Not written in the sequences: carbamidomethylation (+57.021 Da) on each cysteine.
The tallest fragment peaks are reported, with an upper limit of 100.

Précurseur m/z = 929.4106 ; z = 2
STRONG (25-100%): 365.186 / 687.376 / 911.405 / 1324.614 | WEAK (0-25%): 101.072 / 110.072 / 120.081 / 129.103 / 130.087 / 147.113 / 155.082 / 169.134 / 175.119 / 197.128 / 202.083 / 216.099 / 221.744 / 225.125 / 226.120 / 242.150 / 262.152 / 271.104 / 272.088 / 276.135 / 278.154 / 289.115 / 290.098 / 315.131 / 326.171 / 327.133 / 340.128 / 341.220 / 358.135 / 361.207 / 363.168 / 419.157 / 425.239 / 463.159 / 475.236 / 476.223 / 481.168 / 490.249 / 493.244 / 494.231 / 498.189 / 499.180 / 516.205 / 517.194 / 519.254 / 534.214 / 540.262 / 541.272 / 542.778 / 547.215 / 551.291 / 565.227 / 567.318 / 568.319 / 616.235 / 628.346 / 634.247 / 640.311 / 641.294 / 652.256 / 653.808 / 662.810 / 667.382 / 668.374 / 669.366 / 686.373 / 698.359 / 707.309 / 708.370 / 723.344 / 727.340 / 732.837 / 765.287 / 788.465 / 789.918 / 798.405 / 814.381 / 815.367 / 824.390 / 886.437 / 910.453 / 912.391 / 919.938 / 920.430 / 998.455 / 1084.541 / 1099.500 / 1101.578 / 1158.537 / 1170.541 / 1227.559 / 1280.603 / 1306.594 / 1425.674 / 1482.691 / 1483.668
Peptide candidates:
- SNSSGTPGATSSTGFQESR (confidence 0.99)
Formula: C73H116N24O33
Theoretical neutral mass: 1856.8137 Da
Bond coverage: 14 of 18
Taxon: Homo sapiens
Residues the ladder does not order: S1-N2, G14-F15, Q16-E17
Matched peaks: 175.119 -> y1 +R; 262.152 -> y2 +S; 519.254 -> y4 +QE; 723.344 -> y6 +GF; 824.390 -> y7 +T; 998.455 -> y9 +SS; 1099.500 -> y10 +T; 1170.541 -> y11 +A; 1227.559 -> y12 +G; 1324.614 -> y13 +P; 662.810 -> y13++; 1425.674 -> y14 +T; 1482.691 -> y15 +G; 202.083 -> b2 +SN; 289.115 -> b3 +S; 534.214 -> b6 +SGT; 1306.594 -> y13-H2O; 653.808 -> y13-H2O++; 732.837 -> y15-H2O++; 271.104 -> b3-H2O; 272.088 -> b3-NH3; 358.135 -> b4-H2O; 516.205 -> b6-H2O; 517.194 -> b6-NH3; 226.120 -> internal PGA; 101.072 -> Imm-Q; 120.081 -> Imm-F

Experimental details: The sample originates from Homo sapiens. The sample: material: liver tissue; method: LC-MS/MS, Q Exactive HF. Cleavage enzyme: trypsin. The spectra were recorded with HCD fragmentation.